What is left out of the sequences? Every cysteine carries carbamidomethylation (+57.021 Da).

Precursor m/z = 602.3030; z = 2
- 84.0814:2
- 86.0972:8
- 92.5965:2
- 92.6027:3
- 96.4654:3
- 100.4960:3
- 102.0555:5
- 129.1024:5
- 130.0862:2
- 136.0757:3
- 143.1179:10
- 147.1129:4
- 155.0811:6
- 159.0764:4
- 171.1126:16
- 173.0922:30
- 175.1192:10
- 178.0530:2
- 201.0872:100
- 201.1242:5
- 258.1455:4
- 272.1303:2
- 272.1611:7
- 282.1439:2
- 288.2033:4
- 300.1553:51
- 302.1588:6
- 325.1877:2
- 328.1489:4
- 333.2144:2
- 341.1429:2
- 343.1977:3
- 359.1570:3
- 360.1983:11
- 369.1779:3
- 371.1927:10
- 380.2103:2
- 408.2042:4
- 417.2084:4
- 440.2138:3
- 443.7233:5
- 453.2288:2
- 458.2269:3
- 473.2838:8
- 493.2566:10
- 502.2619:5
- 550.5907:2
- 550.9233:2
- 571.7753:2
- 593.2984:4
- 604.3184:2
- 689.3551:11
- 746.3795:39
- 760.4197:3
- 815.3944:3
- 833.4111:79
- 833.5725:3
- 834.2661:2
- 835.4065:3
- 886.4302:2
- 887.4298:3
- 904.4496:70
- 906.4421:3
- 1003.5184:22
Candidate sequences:
* AEVASGSELGQR: 99%
PTMs: none; Molecular formula: C48H82N16O20; Error: +1.9 ppm; Intensity explained: 86%; Backbone bonds with an ion: 8 of 11; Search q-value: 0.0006; From protein: Adenylate kinase (WBGene00106954, A0A2A6D033); Measured neutral mass: 1202.591 Da; Stretches of unproven order: A1-E2, S7-E8, G10-Q11
Annotation:
ion	m/z
imm. L/I	86.0972
imm. E	102.0555
internal VA-CO	143.1179
internal AS	159.0764
internal VA	171.1126
a2	173.0922
y1	175.1192
b2	201.0872
internal VAS	258.1455
a3	272.1611
b3-H2O	282.1439
b3	300.1553
a4	343.1977
y3	360.1983
b4	371.1927
y8-H2O^2+	408.2042
y8^2+	417.2084
b5-H2O	440.2138
y9-H2O^2+	443.7233
b5	458.2269
y4	473.2838
y10-H2O^2+	493.2566
y10^2+	502.2619
precursor-H2O^2+	593.2984
y6	689.3551
y7	746.3795
y8-H2O	815.3944
y8	833.4111
y9-H2O	886.4302
y9-NH3	887.4298
y9	904.4496
y10	1003.5184

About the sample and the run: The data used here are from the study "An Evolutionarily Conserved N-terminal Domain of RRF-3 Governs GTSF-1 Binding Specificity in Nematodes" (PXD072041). Species listed for the study: Caenorhabditis briggsae and Pristionchus pacificus. Experimental condition: material: whole animals (gravid adults); genotype: wild type; treatment: IgG control (rabbit IgG); time: adult; extract: immunoprecipitation. The protease used was trypsin. Measured on Q Exactive Plus (HCD).